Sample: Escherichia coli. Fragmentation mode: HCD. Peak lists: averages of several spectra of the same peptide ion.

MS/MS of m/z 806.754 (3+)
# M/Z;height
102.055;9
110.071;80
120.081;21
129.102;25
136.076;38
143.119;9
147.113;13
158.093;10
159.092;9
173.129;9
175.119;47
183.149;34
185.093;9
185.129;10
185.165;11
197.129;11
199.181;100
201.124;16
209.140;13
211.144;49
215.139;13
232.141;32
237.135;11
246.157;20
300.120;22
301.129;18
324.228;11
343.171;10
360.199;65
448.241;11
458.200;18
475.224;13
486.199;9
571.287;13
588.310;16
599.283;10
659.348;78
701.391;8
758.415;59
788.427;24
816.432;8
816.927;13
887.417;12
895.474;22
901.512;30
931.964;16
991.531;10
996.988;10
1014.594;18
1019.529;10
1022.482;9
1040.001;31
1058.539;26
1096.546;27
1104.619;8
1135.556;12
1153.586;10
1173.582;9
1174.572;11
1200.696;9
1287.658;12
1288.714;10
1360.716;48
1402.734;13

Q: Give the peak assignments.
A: 175.12: y1; 246.16: y2; 360.20: y3; 475.22: y4; 588.31: y5; 659.35: y6; 758.42: y7; 895.47: y8; 448.24: y8^2; 1058.54: y9; 816.43: y14^2; 931.96: y16^2; 1040.00: y18^2; 1096.55: y19^2; 1360.72: b12; 158.09: y1-NH3; 343.17: y3-NH3; 458.20: y4-NH3; 571.29: y5-NH3; 199.18: a2; 173.13: internal LS-CO; 183.15: internal PL-CO; 185.13: internal AL; 201.12: internal LS; 209.14: internal HV-CO; 211.14: internal PL; 237.14: internal HV; 301.13: internal YH; 324.23: internal PLI; 102.06: Imm-E; 110.07: Imm-H; 136.08: Imm-Y; 816.93: y14^2 isotope

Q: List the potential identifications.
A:
#1 LLLSEAC[Carbamidomethyl]PLILDYHVALDNAR plus a sodium ion in place of a proton (+21.982 Da), site not determined (99%)

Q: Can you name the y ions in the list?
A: y1, y2, y3, y4, y5, y6, y7, y8, y9, y14, y16, y18 and y19.

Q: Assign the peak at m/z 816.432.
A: That peak, m/z 816.432, is y14^2: the last 14 residues (PLILDYHVALDNAR), charge 2+.

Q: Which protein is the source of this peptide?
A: Adenylosuccinate synthetase (purA, P0A7D4), residues 98 to 118.